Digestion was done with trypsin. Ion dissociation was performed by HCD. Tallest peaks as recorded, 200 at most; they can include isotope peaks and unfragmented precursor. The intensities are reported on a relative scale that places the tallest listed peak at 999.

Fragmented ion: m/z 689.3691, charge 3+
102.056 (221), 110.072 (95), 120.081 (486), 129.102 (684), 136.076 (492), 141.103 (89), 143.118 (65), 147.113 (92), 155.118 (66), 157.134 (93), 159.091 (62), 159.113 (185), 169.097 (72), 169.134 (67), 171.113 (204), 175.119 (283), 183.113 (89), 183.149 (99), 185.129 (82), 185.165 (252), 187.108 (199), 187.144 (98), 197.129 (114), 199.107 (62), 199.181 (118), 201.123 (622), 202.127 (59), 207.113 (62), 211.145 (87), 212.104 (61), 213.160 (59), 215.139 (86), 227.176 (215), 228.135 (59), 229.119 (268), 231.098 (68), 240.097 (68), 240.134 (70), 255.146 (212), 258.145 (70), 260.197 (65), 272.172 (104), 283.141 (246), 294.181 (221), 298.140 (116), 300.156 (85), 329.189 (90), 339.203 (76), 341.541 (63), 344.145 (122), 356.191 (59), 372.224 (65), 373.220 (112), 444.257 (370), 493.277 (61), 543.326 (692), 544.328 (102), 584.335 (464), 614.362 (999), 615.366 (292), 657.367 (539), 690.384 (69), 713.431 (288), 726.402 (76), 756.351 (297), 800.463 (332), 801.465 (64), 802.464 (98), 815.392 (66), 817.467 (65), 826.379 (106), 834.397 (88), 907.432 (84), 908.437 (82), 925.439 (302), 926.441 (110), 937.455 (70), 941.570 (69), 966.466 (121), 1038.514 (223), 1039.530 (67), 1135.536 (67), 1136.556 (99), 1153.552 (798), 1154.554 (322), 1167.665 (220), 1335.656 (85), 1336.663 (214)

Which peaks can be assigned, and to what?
[(175.119, "y1 +R"), (272.172, "y2 +P"), (373.220, "y3 +T"), (444.257, "y4 +A"), (543.326, "y5 +V"), (614.362, "y6 +A"), (713.431, "y7 +V"), (800.463, "y8 +S"), (229.119, "b2 +EV"), (925.439, "b7"), (1153.552, "b9 +ID"), (255.146, "y2-NH3"), (356.191, "y3-NH3"), (907.432, "b7-H2O"), (1135.536, "b9-H2O"), (1335.656, "b11-H2O"), (102.056, "a1"), (201.123, "a2"), (143.118, "internal VA-CO"), (159.113, "internal SV-CO"), (169.097, "internal SV-H2O"), (171.113, "internal VA"), (187.108, "internal SV"), (199.107, "internal TP"), (240.134, "internal SVA-H2O"), (258.145, "internal SVA"), (136.076, "Y immonium"), (202.127, "a2 isotope"), (544.328, "y5 isotope"), (615.366, "y6 isotope"), (801.465, "y8 isotope"), (908.437, "b7-H2O isotope"), (926.441, "b7 isotope"), (1154.554, "b9 isotope")]

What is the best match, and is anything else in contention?
EVVYRDYIDISVAVATPR, almost certain